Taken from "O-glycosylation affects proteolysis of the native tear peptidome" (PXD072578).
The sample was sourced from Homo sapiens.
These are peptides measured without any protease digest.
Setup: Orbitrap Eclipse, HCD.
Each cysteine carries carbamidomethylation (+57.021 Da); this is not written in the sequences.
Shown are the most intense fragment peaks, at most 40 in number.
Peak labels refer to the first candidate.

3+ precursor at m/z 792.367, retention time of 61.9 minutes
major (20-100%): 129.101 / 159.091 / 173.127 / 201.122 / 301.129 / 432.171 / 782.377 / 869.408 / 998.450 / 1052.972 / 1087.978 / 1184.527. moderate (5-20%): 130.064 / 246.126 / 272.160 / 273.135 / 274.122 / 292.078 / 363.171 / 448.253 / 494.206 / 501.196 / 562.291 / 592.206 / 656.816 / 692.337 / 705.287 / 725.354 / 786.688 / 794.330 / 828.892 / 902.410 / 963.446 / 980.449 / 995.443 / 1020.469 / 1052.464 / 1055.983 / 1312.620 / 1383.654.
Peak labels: 448.253 y4 | 562.291 y5 | 725.354 y6 | 782.377 y7 | 869.408 y8 | 998.450 y9 | 1184.527 y10 | 1312.620 y11 | 656.816 y11++ | 1383.654 y12 | 692.337 y12++ | 828.892 y14++ | 902.410 y15++ | 995.443 y16++ | 1052.464 y17++ | 1087.978 y18++ | 201.122 b2 | 272.160 b3 | 273.135 y5-NH3++ | 980.449 y9-H2O | 963.446 y16-CH4SO++ | 1020.469 y17-CH4SO++ | 1055.983 y18-CH4SO++ | 173.127 a2 | 786.688 precursor-NH3+++ | 246.126 internal CL-CO | 274.122 internal CL | 301.129 internal NW | 159.091 immonium W | 1052.972 y17++ isotope
Hits:
1) SLANWM[+15.9949]CLAKWESGYNTRAT | confident, 99%
Theoretical neutral mass: 2374.0834 Da
Intensity explained: 86%
Bond coverage: 14 of 19
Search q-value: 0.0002
Observed mass: 2374.079 Da